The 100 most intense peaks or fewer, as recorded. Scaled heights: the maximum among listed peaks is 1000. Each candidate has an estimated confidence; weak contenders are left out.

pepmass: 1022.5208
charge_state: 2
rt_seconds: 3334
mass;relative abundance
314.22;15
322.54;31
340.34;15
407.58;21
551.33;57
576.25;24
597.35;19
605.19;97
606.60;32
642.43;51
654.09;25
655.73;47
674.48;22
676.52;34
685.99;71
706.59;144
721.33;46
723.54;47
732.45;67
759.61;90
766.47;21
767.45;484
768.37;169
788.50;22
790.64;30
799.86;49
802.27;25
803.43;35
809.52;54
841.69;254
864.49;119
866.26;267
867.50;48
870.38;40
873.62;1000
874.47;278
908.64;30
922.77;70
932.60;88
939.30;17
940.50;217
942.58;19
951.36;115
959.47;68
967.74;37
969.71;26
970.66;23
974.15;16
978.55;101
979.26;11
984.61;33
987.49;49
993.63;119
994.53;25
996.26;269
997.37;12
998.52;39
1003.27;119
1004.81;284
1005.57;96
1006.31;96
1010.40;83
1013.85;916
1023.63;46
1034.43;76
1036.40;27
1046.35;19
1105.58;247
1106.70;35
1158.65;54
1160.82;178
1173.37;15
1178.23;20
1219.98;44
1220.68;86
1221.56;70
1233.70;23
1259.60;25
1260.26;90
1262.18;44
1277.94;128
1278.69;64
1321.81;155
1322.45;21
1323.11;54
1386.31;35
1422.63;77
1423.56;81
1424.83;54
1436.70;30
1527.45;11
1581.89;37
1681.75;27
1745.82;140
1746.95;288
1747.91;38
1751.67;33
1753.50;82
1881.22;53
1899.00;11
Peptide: QAVPLLTTDAPAVGTGM(ox)EQ(deam)K (65%)
Measured neutral mass: 2043.027 Da
Ions assigned: y7 767.45, y8 866.26, y10 1034.43, y11 1105.58, y12 1220.68, y13 1321.81, y14 1422.63, y17 1745.82, y17^2+ 873.62, b7 723.54, b10 1010.40, b13 1277.94, y15-H2O^2+ 759.61, y17-H2O^2+ 864.49, b7-NH3 706.59, b10-NH3 993.63, b12-H2O 1160.82, prec-H2O^2+ 1013.85, y7 13C 768.37, b10-NH3 13C 994.53, y11 13C 1106.70, y12 13C 1221.56, y14 13C 1423.56

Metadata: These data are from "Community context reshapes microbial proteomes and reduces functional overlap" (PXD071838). The peptides result from digestion with trypsin. Precursors were fragmented using CID. Fragment m/z values are accurate only to about 0.5.